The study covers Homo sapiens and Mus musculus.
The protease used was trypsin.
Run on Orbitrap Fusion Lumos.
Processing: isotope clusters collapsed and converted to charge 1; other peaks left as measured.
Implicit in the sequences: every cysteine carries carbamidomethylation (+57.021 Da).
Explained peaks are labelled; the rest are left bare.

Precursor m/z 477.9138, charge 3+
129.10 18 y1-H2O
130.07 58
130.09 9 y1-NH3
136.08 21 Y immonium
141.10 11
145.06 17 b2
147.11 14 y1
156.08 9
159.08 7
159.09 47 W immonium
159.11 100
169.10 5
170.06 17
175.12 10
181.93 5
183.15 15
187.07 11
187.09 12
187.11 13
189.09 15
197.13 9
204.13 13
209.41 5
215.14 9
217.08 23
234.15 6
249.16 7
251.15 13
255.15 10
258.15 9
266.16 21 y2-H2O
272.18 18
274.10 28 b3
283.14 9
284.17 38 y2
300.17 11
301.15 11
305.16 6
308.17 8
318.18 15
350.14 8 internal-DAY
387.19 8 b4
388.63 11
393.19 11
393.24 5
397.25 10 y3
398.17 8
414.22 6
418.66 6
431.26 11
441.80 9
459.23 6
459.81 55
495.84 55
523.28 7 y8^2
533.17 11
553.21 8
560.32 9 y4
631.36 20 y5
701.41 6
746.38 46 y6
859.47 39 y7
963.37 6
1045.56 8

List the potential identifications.
SGELWLDAYLHK
Confidence: very high
Could also be: none close

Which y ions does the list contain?
y1, y2, y3, y4, y5, y6, y7 and y8.

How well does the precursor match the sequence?
Calculated m/z: 477.9137; error: +0.1 ppm.